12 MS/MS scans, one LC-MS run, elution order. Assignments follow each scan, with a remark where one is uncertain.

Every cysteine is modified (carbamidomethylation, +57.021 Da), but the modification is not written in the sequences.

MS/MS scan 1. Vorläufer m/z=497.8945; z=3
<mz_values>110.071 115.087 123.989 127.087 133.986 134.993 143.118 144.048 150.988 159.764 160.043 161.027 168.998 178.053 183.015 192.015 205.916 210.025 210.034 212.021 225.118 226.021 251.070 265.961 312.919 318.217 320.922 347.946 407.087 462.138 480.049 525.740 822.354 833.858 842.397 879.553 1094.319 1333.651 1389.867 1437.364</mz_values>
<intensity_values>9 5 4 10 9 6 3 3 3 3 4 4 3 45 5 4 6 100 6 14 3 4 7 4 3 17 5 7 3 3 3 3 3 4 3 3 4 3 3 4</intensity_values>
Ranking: unknown

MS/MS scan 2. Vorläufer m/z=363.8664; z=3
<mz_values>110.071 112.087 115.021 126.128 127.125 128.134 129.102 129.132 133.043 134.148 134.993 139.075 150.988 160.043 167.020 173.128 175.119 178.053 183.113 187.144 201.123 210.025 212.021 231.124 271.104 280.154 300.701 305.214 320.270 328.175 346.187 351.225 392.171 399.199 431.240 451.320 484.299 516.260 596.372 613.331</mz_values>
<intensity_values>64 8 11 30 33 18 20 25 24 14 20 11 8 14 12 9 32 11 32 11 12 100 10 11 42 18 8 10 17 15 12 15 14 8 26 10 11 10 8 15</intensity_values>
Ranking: {"EVCTVVARR": "90%"}
Peaks accounted for: 175.119 = y1, 431.240 = y7++, 133.043 = Imm-C(cam), 351.225 = y6++, 201.123 = a2, 484.299 = y4-NH3, 112.087 = Imm-R-NH3, 300.701 = y5++

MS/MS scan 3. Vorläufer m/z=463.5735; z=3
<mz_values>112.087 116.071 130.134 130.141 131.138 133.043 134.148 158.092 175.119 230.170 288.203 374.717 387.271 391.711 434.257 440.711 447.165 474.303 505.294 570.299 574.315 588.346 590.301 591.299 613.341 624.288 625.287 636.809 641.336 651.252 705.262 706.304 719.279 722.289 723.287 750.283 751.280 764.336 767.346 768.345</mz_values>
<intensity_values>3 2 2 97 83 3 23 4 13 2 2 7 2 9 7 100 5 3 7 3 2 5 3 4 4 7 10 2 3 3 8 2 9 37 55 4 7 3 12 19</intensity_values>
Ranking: {"VERANACNSVIR": "90%"}
Peaks accounted for: 175.119 = y1, 588.346 = y5, 158.092 = y1-NH3, 613.341 = a6, 112.087 = Imm-R-NH3, 570.299 = b5, 474.303 = y4, 133.043 = Imm-C(cam), 641.336 = b6, 288.203 = y2, 636.809 = y11-NH3++, 387.271 = y3

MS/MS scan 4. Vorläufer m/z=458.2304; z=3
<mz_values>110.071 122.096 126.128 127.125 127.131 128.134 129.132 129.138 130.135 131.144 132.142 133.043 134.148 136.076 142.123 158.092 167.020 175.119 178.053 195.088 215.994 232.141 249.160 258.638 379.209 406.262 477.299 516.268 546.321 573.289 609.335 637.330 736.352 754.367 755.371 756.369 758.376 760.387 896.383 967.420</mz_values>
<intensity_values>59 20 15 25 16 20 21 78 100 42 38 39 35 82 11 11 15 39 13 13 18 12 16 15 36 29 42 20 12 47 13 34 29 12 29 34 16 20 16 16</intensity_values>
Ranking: not identified

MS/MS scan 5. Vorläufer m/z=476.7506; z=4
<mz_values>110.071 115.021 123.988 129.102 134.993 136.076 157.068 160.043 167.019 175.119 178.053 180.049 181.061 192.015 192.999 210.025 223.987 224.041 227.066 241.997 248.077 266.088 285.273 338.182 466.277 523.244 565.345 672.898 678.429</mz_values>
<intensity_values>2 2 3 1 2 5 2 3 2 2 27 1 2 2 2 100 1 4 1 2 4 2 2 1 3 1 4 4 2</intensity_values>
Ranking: {"QDDGGSPIRHYLVKYR": "90%"}
Peaks accounted for: 136.076 = Imm-Y, 672.898 = y10++, 565.345 = y4, 466.277 = y3, 678.429 = y5, 110.071 = Imm-H, 175.119 = y1, 523.244 = b10-H2O++, 338.182 = y2, 227.066 = b2-NH3

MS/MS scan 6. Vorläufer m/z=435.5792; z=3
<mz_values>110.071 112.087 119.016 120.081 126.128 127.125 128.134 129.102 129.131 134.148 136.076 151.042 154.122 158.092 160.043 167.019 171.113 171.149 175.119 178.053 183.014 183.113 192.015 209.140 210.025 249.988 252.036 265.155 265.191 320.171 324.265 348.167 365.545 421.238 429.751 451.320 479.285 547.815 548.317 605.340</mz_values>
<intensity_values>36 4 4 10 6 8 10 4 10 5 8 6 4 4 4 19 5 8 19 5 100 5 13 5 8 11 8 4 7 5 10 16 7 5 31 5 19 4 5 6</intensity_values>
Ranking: {"[-17.0265]-QVHVPRGPLYR": "95%"}
Peaks accounted for: 110.071 = Imm-H, 429.751 = y7++, 175.119 = y1, 479.285 = y8++, 348.167 = b3, 136.076 = Imm-Y, 365.545 = y9+++, 605.340 = y5, 421.238 = y7-NH3++, 320.171 = a3, 548.317 = y4, 183.113 = a2, 547.815 = y9++, 158.092 = y1-NH3, 112.087 = Imm-R-NH3

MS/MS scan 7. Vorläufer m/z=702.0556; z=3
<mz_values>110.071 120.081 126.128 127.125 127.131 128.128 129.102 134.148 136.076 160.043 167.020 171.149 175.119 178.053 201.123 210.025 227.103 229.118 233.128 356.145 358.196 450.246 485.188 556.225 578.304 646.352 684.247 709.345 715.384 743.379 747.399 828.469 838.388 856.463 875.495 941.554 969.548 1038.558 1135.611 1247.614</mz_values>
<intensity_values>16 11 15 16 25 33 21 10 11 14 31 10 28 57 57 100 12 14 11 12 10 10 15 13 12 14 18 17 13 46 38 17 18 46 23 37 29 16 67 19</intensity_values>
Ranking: {"TSGARGNVIIPYKTIEGTAR": "90%"}
Peaks accounted for: 1135.611 = y10, 743.379 = b8, 856.463 = b9, 747.399 = y7, 941.554 = a10, 969.548 = b10, 175.119 = y1, 875.495 = y8, 828.469 = a9, 1038.558 = y9, 646.352 = y6, 715.384 = a8, 136.076 = Imm-Y

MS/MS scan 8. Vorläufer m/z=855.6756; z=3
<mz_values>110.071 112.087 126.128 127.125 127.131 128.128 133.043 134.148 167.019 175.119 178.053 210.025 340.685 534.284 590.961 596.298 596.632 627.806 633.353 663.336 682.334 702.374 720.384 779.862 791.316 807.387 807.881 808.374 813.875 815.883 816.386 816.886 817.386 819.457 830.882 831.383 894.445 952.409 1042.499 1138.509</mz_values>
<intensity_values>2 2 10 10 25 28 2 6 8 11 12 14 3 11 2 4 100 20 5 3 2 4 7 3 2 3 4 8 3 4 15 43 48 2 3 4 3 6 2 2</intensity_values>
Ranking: unassigned

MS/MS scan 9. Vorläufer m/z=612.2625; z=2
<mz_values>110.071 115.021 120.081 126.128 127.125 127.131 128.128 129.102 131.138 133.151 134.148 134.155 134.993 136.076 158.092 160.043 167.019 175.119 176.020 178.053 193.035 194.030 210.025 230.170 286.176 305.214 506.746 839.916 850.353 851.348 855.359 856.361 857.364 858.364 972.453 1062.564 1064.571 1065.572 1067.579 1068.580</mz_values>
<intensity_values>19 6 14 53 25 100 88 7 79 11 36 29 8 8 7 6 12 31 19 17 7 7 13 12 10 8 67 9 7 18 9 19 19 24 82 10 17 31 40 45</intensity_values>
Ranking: unidentified

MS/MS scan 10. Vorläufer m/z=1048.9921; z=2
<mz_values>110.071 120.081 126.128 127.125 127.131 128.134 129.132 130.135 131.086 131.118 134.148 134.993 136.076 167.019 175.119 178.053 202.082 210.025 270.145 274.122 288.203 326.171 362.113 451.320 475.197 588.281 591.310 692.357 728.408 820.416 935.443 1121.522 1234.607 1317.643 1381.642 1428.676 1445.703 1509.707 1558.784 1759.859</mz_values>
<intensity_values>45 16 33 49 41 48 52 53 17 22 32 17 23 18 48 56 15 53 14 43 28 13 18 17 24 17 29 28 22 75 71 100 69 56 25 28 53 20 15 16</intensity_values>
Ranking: {"LCSNIQM[+15.9949]LWDQTSSEIR": "99%"}
Peaks accounted for: 1121.522 = y9, 820.416 = y7, 935.443 = y8, 1234.607 = y10, 1317.643 = y11-CH4SO, 1445.703 = y12-CH4SO, 175.119 = y1, 274.122 = b2, 591.310 = y5, 288.203 = y2, 692.357 = y6, 1381.642 = y11, 475.197 = b4, 1509.707 = y12, 362.113 = int CSN, 588.281 = b5, 1759.859 = y15-CH4SO, 1558.784 = y13-CH4SO, 202.082 = int SN

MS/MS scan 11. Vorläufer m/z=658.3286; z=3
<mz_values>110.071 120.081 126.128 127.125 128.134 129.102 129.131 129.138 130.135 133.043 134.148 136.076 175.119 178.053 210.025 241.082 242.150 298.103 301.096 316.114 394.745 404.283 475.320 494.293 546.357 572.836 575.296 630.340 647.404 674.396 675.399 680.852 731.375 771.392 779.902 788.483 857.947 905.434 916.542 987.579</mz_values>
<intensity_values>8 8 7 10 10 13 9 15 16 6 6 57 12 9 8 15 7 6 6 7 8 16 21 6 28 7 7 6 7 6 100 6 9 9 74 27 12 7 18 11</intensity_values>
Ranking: {"EEGVPTLWRGCIPTMAR": "99%"}
Peaks accounted for: 779.902 = y13++, 241.082 = b2-H2O, 857.947 = y15++, 175.119 = y1, 731.375 = y12++, 771.392 = y13-NH3++, 575.296 = y5, 316.114 = b3, 905.434 = y8, 680.852 = y11++, 298.103 = b3-H2O, 133.043 = Imm-C(cam)

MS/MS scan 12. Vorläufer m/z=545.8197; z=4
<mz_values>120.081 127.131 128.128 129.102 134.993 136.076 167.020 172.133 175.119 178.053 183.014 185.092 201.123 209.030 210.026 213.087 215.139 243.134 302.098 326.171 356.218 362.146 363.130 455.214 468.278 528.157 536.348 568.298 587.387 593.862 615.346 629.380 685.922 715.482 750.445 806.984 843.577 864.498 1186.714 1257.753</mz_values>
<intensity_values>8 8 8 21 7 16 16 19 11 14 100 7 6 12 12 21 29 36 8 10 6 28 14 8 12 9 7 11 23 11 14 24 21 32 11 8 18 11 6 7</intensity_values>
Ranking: {"LEIPDLELADDLKKTVIVR": "99%"}
Peaks accounted for: 243.134 = b2, 715.482 = y6, 215.139 = a2, 629.380 = y11++, 587.387 = y5, 685.922 = y12++, 213.087 = int PD, 843.577 = y7, 864.498 = y15++, 175.119 = y1, 750.445 = y13++, 593.862 = y10++, 568.298 = b5, 326.171 = int IPD, 806.984 = y14++, 455.214 = int EIPD, 302.098 = int ADD, 536.348 = y9++, 185.092 = int PD-CO, 1257.753 = y11, 1186.714 = y10, 356.218 = b3, 201.123 = int TV

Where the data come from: The study covers Acyrthosiphon pisum and Mus musculus. Experimental condition: material: tissue membrane protein fraction (pooled TMT mix of six tissues); tmt channels: kidney, heart, brain, liver, brown adipose tissue, white adipose tissue (2 replicates each), tissue mixture; extract: SDC-ACE enriched de-palmitoylated peptides; method: TMTpro labelling, high pH RP fractionation, Orbitrap Exploris 480, HCD; fraction: high pH fraction 01. Protease for the digest: trypsin. Acquired with HCD fragmentation.